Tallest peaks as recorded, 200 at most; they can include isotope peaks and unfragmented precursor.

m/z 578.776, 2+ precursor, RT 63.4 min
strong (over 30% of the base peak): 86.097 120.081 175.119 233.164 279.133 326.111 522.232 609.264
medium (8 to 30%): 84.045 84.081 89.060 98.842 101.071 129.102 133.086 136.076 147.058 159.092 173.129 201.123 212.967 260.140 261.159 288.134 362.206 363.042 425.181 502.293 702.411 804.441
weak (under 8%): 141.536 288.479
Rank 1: FITWSPVC[+47.9847]R
Est. probability: 90%
Mods: trioxidation on C8
Formula: C52H77N13O15S
Calculated monoisotopic mass: 1155.5383 Da
Bond coverage: 7 of 8
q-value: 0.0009
Protein: Glutathione peroxidase 1 (GPX1, P00435)
Location: 152-160
Species: Bos taurus
Measured neutral mass: 1155.537 Da
Order not fixed by the main ion series: F1-I2
Peaks accounted for:
ion	m/z
imm L/I	86.10
imm F	120.08
imm W	159.09
y1	175.12
a2	233.16
internal TW-CO	260.14
b2	261.16
internal TW	288.13
y2	326.11
b3	362.21
y3	425.18
y4	522.23
y5	609.26

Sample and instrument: Sample source (organism): Bos taurus. Recorded for this sample: strain: German Holstein; material: kidney cortex and medulla; medium: total mixed ration, 15% crude protein. Protein digestion was performed with trypsin. Recorded on Q Exactive HF.